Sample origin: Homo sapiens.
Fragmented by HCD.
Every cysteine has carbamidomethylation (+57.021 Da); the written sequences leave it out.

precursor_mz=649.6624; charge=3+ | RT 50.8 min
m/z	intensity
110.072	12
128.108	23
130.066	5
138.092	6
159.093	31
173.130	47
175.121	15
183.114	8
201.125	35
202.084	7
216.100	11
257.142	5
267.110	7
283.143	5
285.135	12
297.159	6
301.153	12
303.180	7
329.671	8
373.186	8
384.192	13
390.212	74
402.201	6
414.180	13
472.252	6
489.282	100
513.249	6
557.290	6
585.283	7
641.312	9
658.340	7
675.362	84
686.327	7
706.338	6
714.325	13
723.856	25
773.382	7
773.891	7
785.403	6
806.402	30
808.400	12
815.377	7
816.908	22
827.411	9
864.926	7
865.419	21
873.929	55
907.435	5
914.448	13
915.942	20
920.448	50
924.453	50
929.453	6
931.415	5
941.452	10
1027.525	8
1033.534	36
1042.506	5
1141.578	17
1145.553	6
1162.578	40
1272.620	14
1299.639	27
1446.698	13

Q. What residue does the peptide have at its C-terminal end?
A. Arginine, symbol R.

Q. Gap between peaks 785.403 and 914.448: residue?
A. The residue mass of glutamate (E) is 129.043, which matches the gap of 129.045.

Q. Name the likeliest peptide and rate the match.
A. VTNSVFHEINMWVSQR, probability 0.99

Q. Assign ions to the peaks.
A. [(489.282, "y4"), (675.362, "y5"), (390.212, "y3"), (873.929, "y14^2"), (924.453, "y15^2"), (920.448, "y7"), (173.130, "a2"), (1162.578, "y9"), (1033.534, "y8"), (201.125, "b2"), (159.093, "imm(W)"), (806.402, "y6"), (1299.639, "y10"), (723.856, "y11^2"), (816.908, "y13^2"), (865.419, "y14-NH3^2"), (915.942, "y15-NH3^2"), (1141.578, "b10"), (175.121, "y1"), (1272.620, "b11"), (914.448, "b8"), (384.192, "b4-H2O"), (414.180, "int FHE"), (1446.698, "y11"), (110.072, "imm(H)"), (301.153, "int NSV"), (285.135, "int FH"), (808.400, "y13-NH3^2"), (216.100, "int TN"), (641.312, "y10-H2O^2"), (329.671, "y5-NH3^2"), (373.186, "y3-NH3"), (183.114, "b2-H2O"), (1027.525, "b9"), (267.110, "int HE"), (303.180, "y2"), (864.926, "y14-H2O^2"), (202.084, "int NS"), (658.340, "y5-NH3"), (402.201, "b4"), (1145.553, "y9-NH3"), (513.249, "int VFHE"), (297.159, "b3-H2O"), (472.252, "y4-NH3"), (785.403, "b7"), (283.143, "int NSV-H2O"), (257.142, "int FH-CO")]